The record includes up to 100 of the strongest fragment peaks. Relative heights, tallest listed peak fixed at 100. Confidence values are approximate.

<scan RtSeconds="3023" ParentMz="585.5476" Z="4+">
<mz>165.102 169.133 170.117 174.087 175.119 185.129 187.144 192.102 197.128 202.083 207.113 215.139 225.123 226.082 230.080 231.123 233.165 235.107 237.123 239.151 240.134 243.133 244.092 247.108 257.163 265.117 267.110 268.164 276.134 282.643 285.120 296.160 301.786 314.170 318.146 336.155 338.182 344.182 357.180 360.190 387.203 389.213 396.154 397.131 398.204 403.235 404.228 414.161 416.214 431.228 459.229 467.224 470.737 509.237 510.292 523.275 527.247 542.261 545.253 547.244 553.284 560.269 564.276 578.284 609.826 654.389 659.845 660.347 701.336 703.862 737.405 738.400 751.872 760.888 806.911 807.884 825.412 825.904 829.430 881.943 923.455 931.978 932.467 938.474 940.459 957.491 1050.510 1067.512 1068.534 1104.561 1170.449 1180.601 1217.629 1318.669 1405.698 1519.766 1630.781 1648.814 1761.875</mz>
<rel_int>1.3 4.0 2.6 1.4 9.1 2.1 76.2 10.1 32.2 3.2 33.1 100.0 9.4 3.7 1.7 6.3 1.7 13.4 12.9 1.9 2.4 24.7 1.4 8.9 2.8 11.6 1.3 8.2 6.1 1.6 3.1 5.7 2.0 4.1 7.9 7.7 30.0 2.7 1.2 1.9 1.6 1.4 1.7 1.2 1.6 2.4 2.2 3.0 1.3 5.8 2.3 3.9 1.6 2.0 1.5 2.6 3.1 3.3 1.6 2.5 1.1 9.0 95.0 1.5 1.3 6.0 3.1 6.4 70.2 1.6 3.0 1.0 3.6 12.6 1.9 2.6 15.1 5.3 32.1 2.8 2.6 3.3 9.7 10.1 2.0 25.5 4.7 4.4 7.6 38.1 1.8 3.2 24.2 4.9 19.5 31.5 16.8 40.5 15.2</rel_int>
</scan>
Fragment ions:
ion	m/z
y1	175.119
y2	338.182
y3	467.224
y4	564.276
y4++	282.643
y5	701.336
y6	829.430
y7	957.491
y8	1104.561
y9	1217.629
y10	1318.669
y10++	659.845
y11	1405.698
y12	1519.766
y13	1648.814
y14	1761.875
y15++	931.978
y18++++	553.284
b2	243.133
b3	314.170
b5	578.284
y4-NH3	547.244
y7-NH3	940.459
y7-NH3++	470.737
y12-NH3++	751.872
y13-H2O	1630.781
y15-NH3++	923.455
b2-H2O	225.123
b3-H2O	296.160
b4-H2O	459.229
b5-H2O	560.269
a2	215.139
NS-CO internal	174.087
LA internal	185.129
NS internal	202.083
AY-CO internal	207.113
EN-H2O internal	226.082
AY internal	235.107
YT-CO internal	237.123
EN internal	244.092
YT-H2O internal	247.108
QK internal	257.163
YT internal	265.117
FQ internal	276.134
AYT-H2O internal	318.146
AYT internal	336.155
TLE internal	344.182
FQK internal	404.228
NSTL internal	416.214
Interpretation: ELAYTLENSTLFQKHPEYR
Certainty: confident, 99%
Mods: none
Elemental formula: C106H159N27O33
Calculated monoisotopic mass: 2338.1594 Da
Mass error: +0.8 ppm
Share of listed intensity explained: 72%
Bonds covered: 18 of 18
From protein: Glutamate dehydrogenase (SMACR_07546, A0A8S9A0U9)
Residues: 16-34
Taxon: Sordaria macrospora
Neutral mass: 2338.161 Da
Order not shown by the fragments: none

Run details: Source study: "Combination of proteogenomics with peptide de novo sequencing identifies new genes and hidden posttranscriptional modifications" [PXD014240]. The material is from Sordaria macrospora. Cleavage enzyme: trypsin.